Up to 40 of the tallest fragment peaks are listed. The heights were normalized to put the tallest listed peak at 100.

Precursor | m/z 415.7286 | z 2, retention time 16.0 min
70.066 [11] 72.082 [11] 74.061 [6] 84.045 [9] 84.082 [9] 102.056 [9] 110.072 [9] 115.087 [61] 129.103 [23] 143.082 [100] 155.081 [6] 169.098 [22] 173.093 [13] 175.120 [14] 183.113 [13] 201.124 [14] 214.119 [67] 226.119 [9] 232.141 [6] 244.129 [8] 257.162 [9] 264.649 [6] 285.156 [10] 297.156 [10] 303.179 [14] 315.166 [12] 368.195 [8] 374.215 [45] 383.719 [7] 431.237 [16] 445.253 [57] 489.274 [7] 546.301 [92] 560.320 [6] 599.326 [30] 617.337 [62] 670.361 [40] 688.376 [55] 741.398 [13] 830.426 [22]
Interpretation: AAATAAAQR
Chance of being right: 0.99
Chemical formula: C33H59N13O12
Monoisotopic mass: 829.4406 Da
Mass error: +2.4 ppm
Matched intensity: 68%
Backbone bonds with an ion: 7 of 8
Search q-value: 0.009
From protein: Angiomotin-like protein 2 (AMOTL2, Q9Y2J4)
Residues: 586-594
Protein's organism: Homo sapiens
Neutral mass: 829.443 Da
Stretches of unproven order: none
Explained peaks:
70.066 [11][n/a] 72.082 [11][n/a] 74.061 [6][imm(T)] 84.045 [9][imm(Q-NH3)] 84.082 [9][n/a] 102.056 [9][n/a] 110.072 [9][n/a] 115.087 [61][a2] 129.103 [23][n/a] 143.082 [100][b2] 155.081 [6][internal AT-H2O] 169.098 [22][n/a] 173.093 [13][internal AT] 175.120 [14][y1] 183.113 [13][n/a] 201.124 [14][n/a] 214.119 [67][b3] 226.119 [9][internal AAT-H2O] 232.141 [6][n/a] 244.129 [8][internal AAT] 257.162 [9][n/a] 264.649 [6][n/a] 285.156 [10][n/a] 297.156 [10][b4-H2O] 303.179 [14][y2] 315.166 [12][b4] 368.195 [8][b5-H2O] 374.215 [45][y3] 383.719 [7][n/a] 431.237 [16][n/a] 445.253 [57][y4] 489.274 [7][n/a] 546.301 [92][n/a] 560.320 [6][n/a] 599.326 [30][y6-H2O] 617.337 [62][y6] 670.361 [40][y7-H2O] 688.376 [55][y7] 741.398 [13][y8-H2O] 830.426 [22][n/a]

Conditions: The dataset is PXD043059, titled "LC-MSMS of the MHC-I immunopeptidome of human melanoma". Sample origin: Homo sapiens. Sample conditions: extract: MHC class I immunoprecipitated peptides. Note that the peptides were measured with no protease digestion. The experiment used orbitrap as its mass spectrometer.